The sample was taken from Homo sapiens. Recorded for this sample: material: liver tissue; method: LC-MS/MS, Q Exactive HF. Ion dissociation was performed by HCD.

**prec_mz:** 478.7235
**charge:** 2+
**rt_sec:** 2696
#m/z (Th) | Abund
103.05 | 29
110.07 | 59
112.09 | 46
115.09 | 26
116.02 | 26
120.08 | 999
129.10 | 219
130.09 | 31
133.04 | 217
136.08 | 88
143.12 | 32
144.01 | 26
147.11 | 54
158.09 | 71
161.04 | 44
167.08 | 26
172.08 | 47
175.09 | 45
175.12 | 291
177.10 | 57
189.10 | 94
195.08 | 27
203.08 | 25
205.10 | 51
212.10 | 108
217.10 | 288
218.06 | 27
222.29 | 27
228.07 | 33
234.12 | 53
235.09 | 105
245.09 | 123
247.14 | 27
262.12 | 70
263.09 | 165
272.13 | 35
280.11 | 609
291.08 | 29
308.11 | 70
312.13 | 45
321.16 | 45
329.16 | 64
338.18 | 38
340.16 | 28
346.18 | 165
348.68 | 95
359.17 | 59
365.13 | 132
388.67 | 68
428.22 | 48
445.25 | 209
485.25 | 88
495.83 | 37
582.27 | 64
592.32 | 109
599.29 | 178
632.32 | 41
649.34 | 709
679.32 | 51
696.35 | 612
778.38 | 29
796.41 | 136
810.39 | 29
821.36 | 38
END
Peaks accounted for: {"175.12": "y1", "346.18": "y3", "445.25": "y4", "592.32": "y5", "649.34": "y6", "796.41": "y7", "308.11": "b2", "365.13": "b3", "158.09": "y1-17", "272.13": "y2-17", "329.16": "y3-17", "428.22": "y4-17", "632.32": "y6-17", "133.04": "a1", "280.11": "a2", "177.10": "internal-FG-28", "205.10": "internal-FG", "247.14": "internal-FV", "112.09": "immonium R-17", "120.08": "immonium F"}
Candidate sequences:
1) C[Carbamidomethyl]FGFVGNR, probability 99%
Mods: carbamidomethylation on C1
Formula: C42H61N13O11S
Error: -1.0 ppm
Matched intensity: 54%
Precursor neutral mass: 955.432 Da
Probable co-eluting peptide: FNPNFYR/2 at m/z 479.23, with b2 262.12, y2 338.18, b3 359.17, y3 485.25, y4 599.29, y5 696.35, y6 810.39